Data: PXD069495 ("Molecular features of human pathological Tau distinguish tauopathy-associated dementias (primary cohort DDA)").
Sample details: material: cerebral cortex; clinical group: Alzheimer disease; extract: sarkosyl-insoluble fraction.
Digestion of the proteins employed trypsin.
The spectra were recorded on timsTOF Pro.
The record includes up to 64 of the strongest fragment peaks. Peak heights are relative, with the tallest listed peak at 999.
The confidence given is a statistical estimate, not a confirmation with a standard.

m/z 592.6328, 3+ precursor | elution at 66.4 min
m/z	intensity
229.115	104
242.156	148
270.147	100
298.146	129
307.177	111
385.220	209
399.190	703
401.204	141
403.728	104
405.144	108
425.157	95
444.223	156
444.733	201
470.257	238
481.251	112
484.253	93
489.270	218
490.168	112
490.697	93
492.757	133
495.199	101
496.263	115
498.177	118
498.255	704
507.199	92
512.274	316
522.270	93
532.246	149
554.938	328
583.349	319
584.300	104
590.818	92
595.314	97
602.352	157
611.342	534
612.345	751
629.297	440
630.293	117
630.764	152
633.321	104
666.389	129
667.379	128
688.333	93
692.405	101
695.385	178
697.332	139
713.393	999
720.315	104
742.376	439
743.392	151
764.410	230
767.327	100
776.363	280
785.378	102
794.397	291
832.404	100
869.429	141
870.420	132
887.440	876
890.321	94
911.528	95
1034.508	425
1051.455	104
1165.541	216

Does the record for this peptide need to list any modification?
Yes. Reportable: propionamide on C9.

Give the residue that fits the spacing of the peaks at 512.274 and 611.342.
The step is 99.068; valine (V) has residue mass 99.068 and matches it.

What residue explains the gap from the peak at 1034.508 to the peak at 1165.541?
The gap amounts to 131.033; the matching residue is methionine (M) at residue mass 131.040.

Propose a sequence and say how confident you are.
LPTAEVMFC[+71.0371]TLNTHK (99%)

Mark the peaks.
385.22 (y3) | 612.35 (y5) | 713.39 (y6) | 887.44 (y7) | 444.22 (y7^2+) | 1034.51 (y8) | 1165.54 (y9) | 697.33 (y11^2+) | 554.94 (y14^3+) | 512.27 (b5) | 611.34 (b6) | 742.38 (b7) | 481.25 (y4-18) | 595.31 (y5-17) | 695.39 (y6-18) | 869.43 (y7-18) | 870.42 (y7-17) | 688.33 (y11-18^2+) | 399.19 (int(PTAE)) | 401.20 (int(TAEV)) | 498.26 (int(PTAEV)) | 629.30 (int(PTAEVM))